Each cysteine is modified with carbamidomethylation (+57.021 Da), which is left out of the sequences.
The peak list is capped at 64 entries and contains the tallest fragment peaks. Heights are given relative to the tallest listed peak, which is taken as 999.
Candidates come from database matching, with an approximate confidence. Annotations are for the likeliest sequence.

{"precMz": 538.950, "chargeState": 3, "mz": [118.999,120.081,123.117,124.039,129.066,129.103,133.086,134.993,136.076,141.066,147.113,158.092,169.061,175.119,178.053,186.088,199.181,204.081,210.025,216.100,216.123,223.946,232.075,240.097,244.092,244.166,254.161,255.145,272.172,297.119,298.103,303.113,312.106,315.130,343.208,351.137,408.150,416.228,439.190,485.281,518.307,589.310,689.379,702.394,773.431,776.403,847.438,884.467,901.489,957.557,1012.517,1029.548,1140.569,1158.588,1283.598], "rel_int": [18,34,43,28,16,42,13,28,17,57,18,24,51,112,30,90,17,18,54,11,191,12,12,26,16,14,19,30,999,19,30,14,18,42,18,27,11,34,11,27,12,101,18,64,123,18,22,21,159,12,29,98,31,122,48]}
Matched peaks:
175.119 y1
272.172 y2
186.088 b2
315.130 b3
254.161 y2-H2O
255.145 y2-NH3
169.061 b2-NH3
297.119 b3-H2O
298.103 b3-NH3
158.092 a2
216.100 internal NE-CO
244.092 internal NE
120.081 imm. F
Top hit: ANEQQAIGFLRDPR
Reliability: 0.90
Also possible: none found
PTMs: none
Elemental formula: C69H111N23O22
Theoretical neutral mass: 1613.8274 Da
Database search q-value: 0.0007
Taxon: Saccharomyces cerevisiae

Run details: Species in the dataset: Chlamydomonas reinhardtii and Saccharomyces cerevisiae. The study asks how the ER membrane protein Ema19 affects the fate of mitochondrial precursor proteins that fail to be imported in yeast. Peptides were produced with trypsin as the protease. MS/MS acquired on Q Exactive HF. Charge deconvolution was applied to those fragments whose charge was readable.